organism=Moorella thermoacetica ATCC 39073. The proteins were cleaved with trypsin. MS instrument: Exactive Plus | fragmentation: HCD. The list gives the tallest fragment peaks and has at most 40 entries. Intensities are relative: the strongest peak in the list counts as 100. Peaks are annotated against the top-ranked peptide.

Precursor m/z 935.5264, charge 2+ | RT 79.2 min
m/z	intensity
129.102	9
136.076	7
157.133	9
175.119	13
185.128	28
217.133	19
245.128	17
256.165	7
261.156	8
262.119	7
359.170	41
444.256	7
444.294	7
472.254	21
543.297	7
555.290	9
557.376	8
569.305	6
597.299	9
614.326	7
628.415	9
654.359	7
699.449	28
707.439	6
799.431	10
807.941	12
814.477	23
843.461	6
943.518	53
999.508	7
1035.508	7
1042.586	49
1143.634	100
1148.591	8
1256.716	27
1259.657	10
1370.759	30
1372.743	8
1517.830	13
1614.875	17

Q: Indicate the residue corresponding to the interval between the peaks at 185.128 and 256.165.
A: The separation is 71.037, consistent with alanine (A) at residue mass 71.037.

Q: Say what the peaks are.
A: y1 = 175.12, y4 = 444.29, y5 = 557.38, y6 = 628.42, y7 = 699.45, y8 = 814.48, y9 = 943.52, y10 = 1042.59, y11 = 1143.63, y12 = 1256.72, y13 = 1370.76, y14 = 1517.83, y15 = 1614.88, y15++ = 807.94, y16++ = 843.46, b2 = 185.13, b3 = 256.17, b6 = 614.33, y15-NH3++ = 799.43, b6-NH3 = 597.30, a2 = 157.13, internal PF-CO = 217.13, internal PF = 245.13, internal FN = 262.12, internal PFN = 359.17, internal PFNL = 472.25

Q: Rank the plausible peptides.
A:
1) IAAPFNLTVEDAALGVIR | 0.99

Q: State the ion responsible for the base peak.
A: For m/z 1143.634, the assignment is y11: the last 11 residues (TVEDAALGVIR), charge 1+.

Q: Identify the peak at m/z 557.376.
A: m/z 557.376 represents y5, namely the last 5 residues (LGVIR), charge 1+.

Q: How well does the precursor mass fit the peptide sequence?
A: From the calculated m/z, 935.5253, an error of +1.2 ppm follows.